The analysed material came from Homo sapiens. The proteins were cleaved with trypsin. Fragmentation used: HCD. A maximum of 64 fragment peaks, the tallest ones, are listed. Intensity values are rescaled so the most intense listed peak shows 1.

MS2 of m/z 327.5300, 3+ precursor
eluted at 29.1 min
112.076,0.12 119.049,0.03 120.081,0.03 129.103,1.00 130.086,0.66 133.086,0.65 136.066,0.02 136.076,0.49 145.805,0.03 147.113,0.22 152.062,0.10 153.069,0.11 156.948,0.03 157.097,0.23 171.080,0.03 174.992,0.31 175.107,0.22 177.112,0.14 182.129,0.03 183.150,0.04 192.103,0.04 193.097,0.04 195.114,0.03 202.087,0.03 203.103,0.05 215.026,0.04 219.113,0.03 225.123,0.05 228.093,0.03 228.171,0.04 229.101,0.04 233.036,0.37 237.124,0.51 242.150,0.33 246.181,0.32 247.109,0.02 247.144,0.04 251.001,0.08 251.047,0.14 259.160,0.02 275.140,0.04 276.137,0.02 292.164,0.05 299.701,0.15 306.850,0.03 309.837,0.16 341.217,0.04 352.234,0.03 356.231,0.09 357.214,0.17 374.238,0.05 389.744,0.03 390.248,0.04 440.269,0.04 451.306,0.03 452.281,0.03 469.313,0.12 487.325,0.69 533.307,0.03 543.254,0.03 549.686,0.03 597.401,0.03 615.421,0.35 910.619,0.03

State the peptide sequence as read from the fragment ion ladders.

The precursor sits at m/z 327.5300 with charge 3+, so the neutral mass is 979.568 Da.

Reading the y ions from the C-terminus, with water plus a proton (19.018) as the start:
y1 147.113: +128.095 = K
y2 246.181: +99.068 = V
y3 374.238: +128.057 = Q
y4 487.325: +113.087 = L/I
y5 615.421: +128.096 = K
Taking the last y ion from MH+ leaves 365.15 = an unread stretch

These steps get as far as (365.15 Da)KLQVK, leaving the gaps open. Any L could be I.

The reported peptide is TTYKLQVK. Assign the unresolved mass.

365.15 = TTY (calculated 365.159)
The peptide's calculated mass is 979.570 Da.

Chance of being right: 99%
Fragment matches: {"147.113": "y1", "246.181": "y2", "374.238": "y3", "487.325": "y4", "615.421": "y5", "389.744": "y6^2", "440.269": "y7^2", "203.103": "b2", "129.103": "y1-H2O", "130.086": "y1-NH3", "228.171": "y2-H2O", "356.231": "y3-H2O", "357.214": "y3-NH3", "469.313": "y4-H2O", "299.701": "y5-NH3^2", "175.107": "a2", "341.217": "int. LQV", "533.307": "int. YKLQ", "136.076": "imm(Y)"}